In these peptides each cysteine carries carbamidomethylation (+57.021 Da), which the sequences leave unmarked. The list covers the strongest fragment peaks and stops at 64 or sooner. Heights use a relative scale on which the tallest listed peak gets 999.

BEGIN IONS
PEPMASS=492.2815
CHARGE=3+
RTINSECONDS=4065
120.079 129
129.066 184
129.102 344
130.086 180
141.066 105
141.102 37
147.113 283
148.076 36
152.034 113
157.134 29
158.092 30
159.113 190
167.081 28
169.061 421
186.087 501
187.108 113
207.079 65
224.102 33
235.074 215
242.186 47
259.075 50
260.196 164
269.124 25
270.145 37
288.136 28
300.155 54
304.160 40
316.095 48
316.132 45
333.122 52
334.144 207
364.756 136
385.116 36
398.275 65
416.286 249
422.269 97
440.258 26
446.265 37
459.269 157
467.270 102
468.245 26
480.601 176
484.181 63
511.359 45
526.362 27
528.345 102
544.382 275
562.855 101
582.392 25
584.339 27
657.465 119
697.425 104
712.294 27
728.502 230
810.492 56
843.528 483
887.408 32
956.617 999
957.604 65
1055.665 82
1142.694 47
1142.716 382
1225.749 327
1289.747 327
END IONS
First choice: GQM[Oxidation]SVLDALKGVLK
Match confidence: near certain, 99%
Alternatives: none
Mods: oxidation on M3
Molecular formula: C64H115N17O20S
Share of listed intensity explained: 77%
Source protein: 40S ribosomal protein S12 (SMACR_02194, A0A8S8ZUY9)
Residues: 26-39
Organism: Sordaria macrospora
Order taken from the database: G1-Q2, G11-V12
Labelled peaks: 147.113 y1, 260.196 y2, 416.286 y4, 544.382 y5, 657.465 y6, 728.502 y7, 364.756 y7^2, 843.528 y8, 422.269 y8^2, 956.617 y9, 528.345 y10^2, 1142.716 y11, 1289.747 y12, 186.087 b2, 333.122 b3, 129.102 y1-18, 130.086 y1-17, 242.186 y2-18, 398.275 y4-18, 562.855 y11-18^2, 1225.749 y12-64, 169.061 b2-17, 269.124 b3-64, 316.095 b3-17, 158.092 a2, 159.113 internal-SV-28, 187.108 internal-SV, 207.079 internal-M[Oxidation]S-28, 235.074 internal-M[Oxidation]S, 300.155 internal-LDA, 316.132 internal-M[Oxidation]SV-18, 334.144 internal-M[Oxidation]SV

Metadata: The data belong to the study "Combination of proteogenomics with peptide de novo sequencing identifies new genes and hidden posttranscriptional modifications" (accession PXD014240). The origin of the sample is Sordaria macrospora. The proteins underwent trypsin digestion.